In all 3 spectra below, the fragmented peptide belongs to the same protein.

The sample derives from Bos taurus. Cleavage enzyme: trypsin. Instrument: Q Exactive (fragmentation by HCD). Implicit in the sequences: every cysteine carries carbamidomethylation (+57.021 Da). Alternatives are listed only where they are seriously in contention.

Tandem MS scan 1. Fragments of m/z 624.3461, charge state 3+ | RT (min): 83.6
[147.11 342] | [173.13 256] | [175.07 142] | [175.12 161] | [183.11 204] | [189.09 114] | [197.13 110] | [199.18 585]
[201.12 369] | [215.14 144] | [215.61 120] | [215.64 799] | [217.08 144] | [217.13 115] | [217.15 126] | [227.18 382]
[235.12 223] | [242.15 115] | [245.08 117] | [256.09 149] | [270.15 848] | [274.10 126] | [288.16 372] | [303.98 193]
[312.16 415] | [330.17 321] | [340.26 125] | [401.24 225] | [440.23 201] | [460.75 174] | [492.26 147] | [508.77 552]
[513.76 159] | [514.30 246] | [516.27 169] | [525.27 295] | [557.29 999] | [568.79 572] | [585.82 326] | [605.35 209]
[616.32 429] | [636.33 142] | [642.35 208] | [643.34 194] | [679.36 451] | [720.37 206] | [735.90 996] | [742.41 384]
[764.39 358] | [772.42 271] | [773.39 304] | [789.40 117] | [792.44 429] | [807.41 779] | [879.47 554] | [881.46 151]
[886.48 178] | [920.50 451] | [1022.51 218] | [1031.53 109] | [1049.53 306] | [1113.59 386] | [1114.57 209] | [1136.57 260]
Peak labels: {"b2": 175.07, "y1": 175.12, "b3-H2O": 270.15, "b3": 288.16, "LII internal": 340.26, "b4": 401.24, "y7^2": 440.23, "y8^2": 508.77, "y4": 514.30, "y9^2": 557.29, "y5": 643.34, "y12^2": 735.90, "y6": 742.41, "y13^2": 792.44, "y7": 879.47, "y9": 1113.59}
What it could be:
1) SSLIIIMPHHVEPLER | 99%

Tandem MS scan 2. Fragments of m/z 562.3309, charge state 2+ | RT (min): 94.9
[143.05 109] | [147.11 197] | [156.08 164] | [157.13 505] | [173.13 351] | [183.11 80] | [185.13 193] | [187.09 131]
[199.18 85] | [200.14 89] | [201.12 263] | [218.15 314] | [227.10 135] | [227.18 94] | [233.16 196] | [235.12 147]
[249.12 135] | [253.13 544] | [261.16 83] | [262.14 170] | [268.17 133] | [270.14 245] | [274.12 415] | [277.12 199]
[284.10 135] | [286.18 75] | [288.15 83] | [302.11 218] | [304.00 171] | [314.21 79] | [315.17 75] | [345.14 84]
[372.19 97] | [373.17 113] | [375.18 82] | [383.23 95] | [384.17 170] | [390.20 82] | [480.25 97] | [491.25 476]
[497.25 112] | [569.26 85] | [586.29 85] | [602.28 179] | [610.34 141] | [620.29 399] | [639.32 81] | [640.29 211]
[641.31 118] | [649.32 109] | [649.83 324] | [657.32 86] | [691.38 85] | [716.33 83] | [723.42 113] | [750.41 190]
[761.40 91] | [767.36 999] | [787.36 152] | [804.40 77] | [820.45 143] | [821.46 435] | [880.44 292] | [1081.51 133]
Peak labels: {"y1": 156.08, "a2": 173.13, "b2-H2O": 183.11, "b2": 201.12, "y2-H2O": 235.12, "y2": 253.13, "b3-H2O": 270.14, "b3": 288.15, "b4-H2O": 383.23, "y3": 384.17, "y4": 497.25, "y5": 610.34, "y6": 723.42}
What it could be:
1) LSSLIIIMPH | 99%

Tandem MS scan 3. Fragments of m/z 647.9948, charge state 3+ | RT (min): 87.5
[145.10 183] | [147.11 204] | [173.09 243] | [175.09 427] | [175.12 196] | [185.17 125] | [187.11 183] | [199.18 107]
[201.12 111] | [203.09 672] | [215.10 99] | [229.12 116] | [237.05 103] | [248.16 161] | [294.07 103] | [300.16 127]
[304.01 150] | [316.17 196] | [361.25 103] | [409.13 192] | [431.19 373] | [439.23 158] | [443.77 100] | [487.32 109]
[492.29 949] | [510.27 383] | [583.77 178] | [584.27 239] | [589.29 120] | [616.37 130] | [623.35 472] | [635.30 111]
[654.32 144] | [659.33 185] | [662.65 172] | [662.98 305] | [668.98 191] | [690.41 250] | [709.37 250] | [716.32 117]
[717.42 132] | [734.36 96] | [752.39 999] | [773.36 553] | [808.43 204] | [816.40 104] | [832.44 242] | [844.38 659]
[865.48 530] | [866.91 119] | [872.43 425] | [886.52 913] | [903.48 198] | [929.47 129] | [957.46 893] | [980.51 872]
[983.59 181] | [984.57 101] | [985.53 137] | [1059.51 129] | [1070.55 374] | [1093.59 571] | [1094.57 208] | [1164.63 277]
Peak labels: {"y1": 147.11, "a2": 187.11, "b2": 215.10, "b5-NH3": 584.27, "y5": 659.33, "y6-CH4SO": 709.37, "b6": 716.32, "y6": 773.36, "y7-CH4SO": 808.43, "b15-NH3^2": 816.40, "b8": 844.38, "y7": 872.43, "a9": 929.47, "b9": 957.46, "y8": 985.53, "b10": 1070.55}
What it could be:
1) DVERTDGALLVNAM[+15.9949]FFK | 99%

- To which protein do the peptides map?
  Serpin H1 (SERPINH1, Q2KJH6).

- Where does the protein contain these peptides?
  DVERTDGALLVNAMFFK (191-207), LSSLIIIMPH (264-273), SSLIIIMPHHVEPLER (265-280).

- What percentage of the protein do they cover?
  The peptides cover 34 of the 418 residues, i.e. 8%.